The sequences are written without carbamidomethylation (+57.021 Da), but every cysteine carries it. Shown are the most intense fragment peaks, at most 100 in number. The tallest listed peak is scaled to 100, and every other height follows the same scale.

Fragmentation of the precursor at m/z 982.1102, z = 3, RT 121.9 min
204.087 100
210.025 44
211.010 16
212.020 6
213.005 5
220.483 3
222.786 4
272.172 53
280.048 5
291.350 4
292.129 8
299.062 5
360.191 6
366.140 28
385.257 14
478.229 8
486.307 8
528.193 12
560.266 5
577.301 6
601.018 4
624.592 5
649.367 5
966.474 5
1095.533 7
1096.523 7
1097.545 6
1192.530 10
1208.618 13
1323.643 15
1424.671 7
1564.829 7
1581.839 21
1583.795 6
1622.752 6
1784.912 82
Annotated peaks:
- y2 +PR, 272.172
- y3 +L, 385.257
- y4 +T, 486.307
- y5 +Y, 649.367
- b4, 478.229
- b5 +V, 577.301
- b9, 1096.523
- b5-NH3, 560.266
- HexNAc, 204.087
- HexHexNAc, 366.140
- Hex2HexNAc, 528.193
- Y0, 1581.839
- Y1, 1784.912
- internal-YQ, 292.129
Peptide: SVYQVLENYTLPR carrying about 1362 Da of N-glycan of unsettled composition
Estimated confidence: fairly high
Precursor neutral mass: 2943.309 Da

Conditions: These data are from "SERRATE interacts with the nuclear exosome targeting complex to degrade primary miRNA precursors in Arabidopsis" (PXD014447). Source species: Arabidopsis thaliana. The protease used was trypsin. The data come from Q Exactive.